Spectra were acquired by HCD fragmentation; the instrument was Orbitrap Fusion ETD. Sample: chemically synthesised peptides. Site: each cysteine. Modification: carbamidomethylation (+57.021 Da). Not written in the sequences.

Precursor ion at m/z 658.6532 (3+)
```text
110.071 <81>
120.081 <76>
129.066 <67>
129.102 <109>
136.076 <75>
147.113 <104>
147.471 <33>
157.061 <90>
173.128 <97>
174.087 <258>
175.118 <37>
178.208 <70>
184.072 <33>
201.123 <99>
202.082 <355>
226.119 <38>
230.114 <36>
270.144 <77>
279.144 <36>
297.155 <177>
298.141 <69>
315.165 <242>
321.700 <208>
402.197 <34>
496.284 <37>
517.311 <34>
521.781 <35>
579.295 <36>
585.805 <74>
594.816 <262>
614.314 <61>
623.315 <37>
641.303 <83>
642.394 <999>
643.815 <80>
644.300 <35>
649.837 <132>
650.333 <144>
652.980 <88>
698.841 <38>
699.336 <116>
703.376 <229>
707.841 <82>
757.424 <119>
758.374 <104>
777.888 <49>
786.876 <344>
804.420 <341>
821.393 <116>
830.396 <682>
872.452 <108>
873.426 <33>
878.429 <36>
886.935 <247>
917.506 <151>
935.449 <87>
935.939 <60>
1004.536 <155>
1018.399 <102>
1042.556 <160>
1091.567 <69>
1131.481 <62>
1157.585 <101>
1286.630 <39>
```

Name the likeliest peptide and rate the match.
NSLSGTQEDGLDDPRLEK
Confidence in the match: 99%

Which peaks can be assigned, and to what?
y(5) = 642.394, y(15)^2+ = 830.396, b(2) = 202.082, y(14)^2+ = 786.876, a(2) = 174.087, y(16)^2+ = 886.935, b(3) = 315.165, y(5)^2+ = 321.700, b(3)-H2O = 297.155, y(9) = 1042.556, y(6) = 757.424, y(12)-NH3^2+ = 699.336, y(15)-H2O^2+ = 821.393, y(1)-H2O = 129.102, y(7) = 872.452, y(1) = 147.113, y(13)^2+ = 758.374, y(10) = 1157.585, internal SL = 201.123, internal SL-CO = 173.128, precursor-NH3^3+ = 652.980, y(12)^2+ = 707.841, y(11)^2+ = 643.815, b(3)-NH3 = 298.141, y(11) = 1286.630, y(12)-H2O^2+ = 698.841, internal PRLE = 496.284, internal TQ = 230.114, y(10)^2+ = 579.295, y(16)-NH3^2+ = 878.429, y(9)^2+ = 521.781, b(4) = 402.197, b(2)-H2O = 184.072

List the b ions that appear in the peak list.
b2, b3 and b4.

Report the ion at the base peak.
m/z 642.394 is labelled y(5), which refers to the last 5 residues (PRLEK), charge 1+.

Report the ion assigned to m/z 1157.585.
The peak at m/z 1157.585 comes from y(10), that is, the last 10 residues (DGLDDPRLEK), charge 1+.